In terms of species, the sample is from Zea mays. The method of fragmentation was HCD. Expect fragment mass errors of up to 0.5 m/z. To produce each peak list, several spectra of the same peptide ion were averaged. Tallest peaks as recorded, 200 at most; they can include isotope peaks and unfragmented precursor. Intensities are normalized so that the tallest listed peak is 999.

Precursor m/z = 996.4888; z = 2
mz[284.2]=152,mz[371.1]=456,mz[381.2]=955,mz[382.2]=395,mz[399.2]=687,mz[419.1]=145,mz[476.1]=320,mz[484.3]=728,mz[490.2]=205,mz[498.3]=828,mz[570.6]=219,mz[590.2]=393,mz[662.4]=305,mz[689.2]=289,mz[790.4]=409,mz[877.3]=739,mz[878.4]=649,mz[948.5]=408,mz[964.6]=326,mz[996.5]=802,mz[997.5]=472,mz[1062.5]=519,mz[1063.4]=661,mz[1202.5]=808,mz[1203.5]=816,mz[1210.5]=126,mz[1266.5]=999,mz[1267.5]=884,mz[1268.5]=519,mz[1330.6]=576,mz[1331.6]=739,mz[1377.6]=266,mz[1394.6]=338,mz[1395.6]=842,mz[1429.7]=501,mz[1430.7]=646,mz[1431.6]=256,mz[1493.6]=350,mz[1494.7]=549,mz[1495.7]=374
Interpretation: ILTAVVQGM[Oxidation]N[Deamidated]ASEANSDVR (prob. 90%) / ILTAVVQ[Deamidated]GM[Oxidation]NASEANSDVR (prob. 5%)
Same sequence; the site is what is uncertain.
Molecular formula: C81H138N24O32S
Calculated mass: 1990.9630 Da
Residues the ladder does not order: I1-A4, S16-R19
Annotation (first sequence): 381.2 b4-H2O; 399.2 b4; 476.1 y4; 498.3 b5; 590.2 y5; 689.2 y13-H2O^2; 790.4 y7; 877.3 y8; 948.5 y9; 1063.4 y10; 1202.5 b12; 1210.5 y11; 1267.5 y12; 1268.5 y12 13C; 1331.6 b13; 1377.6 y13-H2O; 1395.6 y13; 1494.7 y14; 1495.7 y14 13C